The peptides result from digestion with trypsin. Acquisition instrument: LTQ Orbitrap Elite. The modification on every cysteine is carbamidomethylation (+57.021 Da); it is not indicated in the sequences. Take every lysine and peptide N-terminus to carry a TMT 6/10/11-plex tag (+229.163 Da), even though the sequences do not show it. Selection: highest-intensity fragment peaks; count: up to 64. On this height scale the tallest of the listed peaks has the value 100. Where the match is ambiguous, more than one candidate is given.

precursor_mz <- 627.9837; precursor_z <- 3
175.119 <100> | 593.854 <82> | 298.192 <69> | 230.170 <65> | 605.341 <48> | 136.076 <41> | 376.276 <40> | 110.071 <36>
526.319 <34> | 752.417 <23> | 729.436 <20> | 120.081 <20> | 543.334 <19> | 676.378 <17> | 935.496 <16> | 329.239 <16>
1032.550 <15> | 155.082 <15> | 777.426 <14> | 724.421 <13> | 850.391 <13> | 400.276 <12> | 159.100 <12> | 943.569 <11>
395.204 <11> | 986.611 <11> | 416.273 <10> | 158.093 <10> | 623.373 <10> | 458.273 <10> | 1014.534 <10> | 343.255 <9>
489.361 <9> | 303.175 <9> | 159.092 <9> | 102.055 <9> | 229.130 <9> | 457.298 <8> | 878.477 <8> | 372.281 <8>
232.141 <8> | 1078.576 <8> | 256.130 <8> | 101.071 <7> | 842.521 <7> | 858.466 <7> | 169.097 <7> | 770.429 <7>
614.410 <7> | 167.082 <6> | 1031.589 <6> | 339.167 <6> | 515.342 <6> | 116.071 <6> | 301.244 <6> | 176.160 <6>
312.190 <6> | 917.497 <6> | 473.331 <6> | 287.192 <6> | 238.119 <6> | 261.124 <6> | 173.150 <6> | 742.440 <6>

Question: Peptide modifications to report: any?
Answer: Yes, the peptide has phosphorylation on S4.

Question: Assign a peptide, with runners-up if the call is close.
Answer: GLGS(ph)PEPGTTAPYLGR (0.99)

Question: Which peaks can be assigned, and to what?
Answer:
Imm-E 102.055
Imm-Y 136.076
y1-NH3+ 158.093
y1+ 175.119
cleaved tag 230.170
y2+ 232.141
internal PGT-H2O 238.119
internal PGT 256.130
b1+ 287.192
y5++ 303.175
a2+ 372.281
b2+ 400.276
b3+ 457.298
b4-H3PO4+ 526.319
y5+ 605.341
b5-H3PO4+ 623.373
y6+ 676.378
b6-H3PO4+ 752.417
y7+ 777.426
b6+ 850.391
y8+ 878.477
y9+ 935.496
y10-H2O+ 1014.534
y10+ 1032.550